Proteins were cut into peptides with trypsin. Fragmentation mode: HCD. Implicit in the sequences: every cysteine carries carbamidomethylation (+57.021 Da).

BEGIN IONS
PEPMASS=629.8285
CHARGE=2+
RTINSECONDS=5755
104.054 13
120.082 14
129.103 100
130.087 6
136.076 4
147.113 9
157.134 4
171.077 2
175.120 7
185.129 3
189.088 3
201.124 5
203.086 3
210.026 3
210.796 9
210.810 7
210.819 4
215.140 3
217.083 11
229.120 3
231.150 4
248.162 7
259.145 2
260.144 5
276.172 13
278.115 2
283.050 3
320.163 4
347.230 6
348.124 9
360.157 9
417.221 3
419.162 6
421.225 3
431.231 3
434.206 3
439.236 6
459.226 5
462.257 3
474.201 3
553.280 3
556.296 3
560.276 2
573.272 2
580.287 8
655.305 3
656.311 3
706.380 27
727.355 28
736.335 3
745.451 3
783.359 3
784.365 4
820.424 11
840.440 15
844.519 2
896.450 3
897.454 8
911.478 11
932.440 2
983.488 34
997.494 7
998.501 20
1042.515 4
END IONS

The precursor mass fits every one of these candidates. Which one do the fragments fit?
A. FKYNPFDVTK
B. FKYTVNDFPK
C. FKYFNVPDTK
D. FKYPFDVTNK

Option A.

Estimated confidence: 99%
Fragment annotation:
ion	m/z
immonium F	120.08
y1-H2O+	129.10
y1-NH3+	130.09
immonium Y	136.08
y1+	147.11
y2+	248.16
b2-NH3+	259.15
b2+	276.17
y3+	347.23
int(PFD)	360.16
b3-H2O+	421.23
b3+	439.24
int(PFDV)	459.23
y4+	462.26
int(NPFD)	474.20
b4+	553.28
y9++	556.30
int(PFDVT)	560.28
y6+	706.38
y7+	820.42
y8+	983.49